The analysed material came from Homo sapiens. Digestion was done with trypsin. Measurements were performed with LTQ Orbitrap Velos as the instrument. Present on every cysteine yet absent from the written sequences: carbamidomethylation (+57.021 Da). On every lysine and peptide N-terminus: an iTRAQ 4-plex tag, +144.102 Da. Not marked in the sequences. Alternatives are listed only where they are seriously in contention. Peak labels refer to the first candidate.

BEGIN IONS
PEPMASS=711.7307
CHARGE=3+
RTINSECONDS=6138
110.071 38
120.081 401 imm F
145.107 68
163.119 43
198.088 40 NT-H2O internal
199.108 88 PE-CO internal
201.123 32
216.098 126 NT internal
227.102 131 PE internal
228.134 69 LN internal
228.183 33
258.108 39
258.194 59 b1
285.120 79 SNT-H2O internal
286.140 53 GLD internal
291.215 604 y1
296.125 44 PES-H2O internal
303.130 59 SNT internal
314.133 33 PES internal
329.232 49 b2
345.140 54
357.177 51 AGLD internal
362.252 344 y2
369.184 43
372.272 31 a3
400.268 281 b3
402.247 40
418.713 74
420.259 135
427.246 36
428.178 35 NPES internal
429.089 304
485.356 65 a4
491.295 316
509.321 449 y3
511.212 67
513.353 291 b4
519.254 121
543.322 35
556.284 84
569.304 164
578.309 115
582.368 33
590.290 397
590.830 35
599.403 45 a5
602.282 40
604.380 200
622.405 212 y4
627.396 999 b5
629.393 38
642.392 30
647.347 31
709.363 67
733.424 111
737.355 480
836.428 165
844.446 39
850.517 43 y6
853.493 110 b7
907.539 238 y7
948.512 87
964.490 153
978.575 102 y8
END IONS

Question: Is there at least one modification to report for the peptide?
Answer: No reportable modification.

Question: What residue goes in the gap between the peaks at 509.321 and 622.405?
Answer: The residue matching the gap of 113.084 is leucine or isoleucine (L/I), residue mass 113.084.

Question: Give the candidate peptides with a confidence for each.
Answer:
  LAALNPESNTAGLDIFAK, very high

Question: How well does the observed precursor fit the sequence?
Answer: The error is -0.9 ppm relative to the theoretical m/z of 711.7313.

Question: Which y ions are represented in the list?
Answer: y1, y2, y3, y4, y6, y7 and y8.

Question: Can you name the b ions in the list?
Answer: b1, b2, b3, b4, b5 and b7.

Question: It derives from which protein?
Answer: Chloride intracellular channel protein 1 (CLIC1, O00299), residues 96 to 113.